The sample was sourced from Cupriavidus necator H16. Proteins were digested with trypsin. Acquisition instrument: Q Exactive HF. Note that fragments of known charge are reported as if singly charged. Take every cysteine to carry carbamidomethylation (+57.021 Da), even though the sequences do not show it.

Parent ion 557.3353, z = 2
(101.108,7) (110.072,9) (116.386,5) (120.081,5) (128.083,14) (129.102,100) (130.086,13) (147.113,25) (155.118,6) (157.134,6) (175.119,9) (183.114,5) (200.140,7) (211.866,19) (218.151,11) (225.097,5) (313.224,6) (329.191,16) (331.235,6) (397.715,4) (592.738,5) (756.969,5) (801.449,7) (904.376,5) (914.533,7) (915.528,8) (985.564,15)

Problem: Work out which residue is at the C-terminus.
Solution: Residue: lysine (K).

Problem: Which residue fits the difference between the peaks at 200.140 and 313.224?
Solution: Between the peaks lies a gap of 113.084, matching leucine or isoleucine (L/I), for which the residue mass is 113.084.

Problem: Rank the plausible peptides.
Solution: KAINGGLELAK
Estimated probability: 99%

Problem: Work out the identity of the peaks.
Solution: 101.108 a1 | 129.102 y1-18 | 130.086 y1-17 | 147.113 y1 | 183.114 b2-17 | 200.140 b2 | 218.151 y2 | 313.224 b3 | 331.235 y3 | 801.449 y8 | 914.533 y9 | 985.564 y10